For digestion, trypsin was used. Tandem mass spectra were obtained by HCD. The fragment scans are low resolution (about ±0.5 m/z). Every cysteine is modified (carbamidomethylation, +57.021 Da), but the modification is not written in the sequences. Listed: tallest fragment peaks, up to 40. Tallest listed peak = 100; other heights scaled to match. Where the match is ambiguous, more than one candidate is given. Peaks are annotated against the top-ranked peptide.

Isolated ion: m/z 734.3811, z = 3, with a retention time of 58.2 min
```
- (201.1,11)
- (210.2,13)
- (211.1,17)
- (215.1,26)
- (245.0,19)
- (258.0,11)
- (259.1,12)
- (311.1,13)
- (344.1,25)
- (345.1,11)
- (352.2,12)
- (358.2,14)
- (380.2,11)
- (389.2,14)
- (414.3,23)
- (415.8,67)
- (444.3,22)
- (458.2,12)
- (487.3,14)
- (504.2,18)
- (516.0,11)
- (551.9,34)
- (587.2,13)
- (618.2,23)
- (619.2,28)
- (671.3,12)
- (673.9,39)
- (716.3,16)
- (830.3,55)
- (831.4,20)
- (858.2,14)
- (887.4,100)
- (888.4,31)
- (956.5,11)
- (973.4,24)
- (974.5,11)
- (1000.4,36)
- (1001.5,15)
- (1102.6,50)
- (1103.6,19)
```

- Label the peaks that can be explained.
  y8 887.4; y7^2 415.8; y7 830.3; b10 1102.6; y9 1000.4; b10^2 551.9; y8 M+1 888.4; y5 619.2; b9 973.4; y8^2 444.3; y7 M+1 831.4; b10 M+1 1103.6; y4 504.2; y6-NH3 716.3; b9^2 487.3; y3 389.2; y2-NH3 259.1; b9 M+1 974.5; y2-H2O 258.0

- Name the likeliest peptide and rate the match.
  AGALREFLDEVLGPNDDITR
Est. probability: 0.99
Other possibilities: -